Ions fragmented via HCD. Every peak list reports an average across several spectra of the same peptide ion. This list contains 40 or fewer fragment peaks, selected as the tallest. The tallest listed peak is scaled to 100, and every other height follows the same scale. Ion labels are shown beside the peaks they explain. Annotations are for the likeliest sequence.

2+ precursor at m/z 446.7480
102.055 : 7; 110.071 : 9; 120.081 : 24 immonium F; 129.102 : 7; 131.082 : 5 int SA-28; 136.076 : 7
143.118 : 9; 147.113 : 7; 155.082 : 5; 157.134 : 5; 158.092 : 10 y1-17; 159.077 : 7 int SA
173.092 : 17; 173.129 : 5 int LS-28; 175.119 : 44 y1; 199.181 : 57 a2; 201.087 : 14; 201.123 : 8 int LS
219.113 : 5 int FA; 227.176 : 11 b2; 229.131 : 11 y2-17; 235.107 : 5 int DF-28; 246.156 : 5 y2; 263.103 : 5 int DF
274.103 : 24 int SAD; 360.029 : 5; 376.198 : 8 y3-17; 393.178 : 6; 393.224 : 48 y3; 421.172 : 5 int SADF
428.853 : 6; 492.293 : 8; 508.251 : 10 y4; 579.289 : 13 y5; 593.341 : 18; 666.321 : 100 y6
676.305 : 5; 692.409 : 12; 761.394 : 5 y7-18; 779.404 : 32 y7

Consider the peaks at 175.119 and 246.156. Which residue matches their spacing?
The step is 71.037; alanine (A) has residue mass 71.037 and matches it.

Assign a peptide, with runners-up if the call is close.
  ILSADFAR [99%]

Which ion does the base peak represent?
m/z: 666.321 | Ion: y6 | Description: the last 6 residues (SADFAR), charge 1+